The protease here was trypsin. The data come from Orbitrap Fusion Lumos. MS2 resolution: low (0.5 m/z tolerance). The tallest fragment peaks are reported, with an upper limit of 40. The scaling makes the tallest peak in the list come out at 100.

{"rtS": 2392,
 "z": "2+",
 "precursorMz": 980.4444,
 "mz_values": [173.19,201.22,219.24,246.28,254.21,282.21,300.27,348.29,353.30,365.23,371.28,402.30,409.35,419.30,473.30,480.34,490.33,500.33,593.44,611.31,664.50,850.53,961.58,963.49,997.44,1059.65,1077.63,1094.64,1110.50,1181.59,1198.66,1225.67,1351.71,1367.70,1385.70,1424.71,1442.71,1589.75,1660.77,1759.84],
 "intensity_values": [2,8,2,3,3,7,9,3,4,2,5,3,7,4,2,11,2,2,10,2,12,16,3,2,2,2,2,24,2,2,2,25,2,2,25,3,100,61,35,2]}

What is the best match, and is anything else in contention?
EAVAFGC(+57.02)MDEWALAYAR
P(correct): 99%

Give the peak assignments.
246.28 [y2], 409.35 [y3], 480.34 [y4], 593.44 [y5], 664.50 [y6], 850.53 [y7], 1094.64 [y9], 1225.67 [y10], 1385.70 [y11], 1442.71 [y12], 1589.75 [y13], 1660.77 [y14], 1759.84 [y15], 201.22 [b2], 300.27 [b3], 371.28 [b4], 1110.50 [b10], 961.58 [y8-H2O], 1077.63 [y9-NH3], 1424.71 [y12-H2O], 282.21 [b3-H2O], 353.30 [b4-H2O], 500.33 [b5-H2O], 963.49 [b9-H2O], 173.19 [a2], 490.33 [a5]

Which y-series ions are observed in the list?
y2, y3, y4, y5, y6, y7, y9, y10, y11, y12, y13, y14 and y15.

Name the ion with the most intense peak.
You are looking at y12 at m/z 1442.71, which corresponds to the last 12 residues (GCMDEWALAYAR), charge 1+.

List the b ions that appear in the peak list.
b2, b3, b4 and b10.

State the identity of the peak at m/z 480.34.
The peak at m/z 480.34 comes from y4, that is, the last 4 residues (AYAR), charge 1+.